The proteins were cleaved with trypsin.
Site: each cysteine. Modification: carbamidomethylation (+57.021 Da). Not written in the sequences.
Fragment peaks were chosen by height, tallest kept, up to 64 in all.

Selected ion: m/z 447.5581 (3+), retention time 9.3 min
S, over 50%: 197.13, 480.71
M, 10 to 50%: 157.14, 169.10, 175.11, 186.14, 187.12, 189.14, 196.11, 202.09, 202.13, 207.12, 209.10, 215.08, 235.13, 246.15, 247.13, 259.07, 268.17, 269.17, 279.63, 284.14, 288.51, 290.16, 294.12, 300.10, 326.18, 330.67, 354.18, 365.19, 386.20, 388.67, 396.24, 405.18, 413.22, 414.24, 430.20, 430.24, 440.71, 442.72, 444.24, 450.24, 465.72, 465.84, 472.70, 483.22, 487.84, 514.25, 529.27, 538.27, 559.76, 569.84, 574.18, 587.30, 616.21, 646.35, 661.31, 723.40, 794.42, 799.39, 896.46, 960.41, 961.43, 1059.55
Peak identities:
207.12	y3^2
268.17	b3
388.67	y6^2
413.22	y3
480.71	y8^2
661.31	y5
960.41	y8
Sequence: VPAIPSDTM[+15.9949]THR (confidence 0.90)
Formula: C56H93N17O19S
Calculated monoisotopic mass: 1339.6554 Da
Explained intensity: 19%
Residues the ladder does not order: V1-A3, P5-S6, T8-M9, T10-R12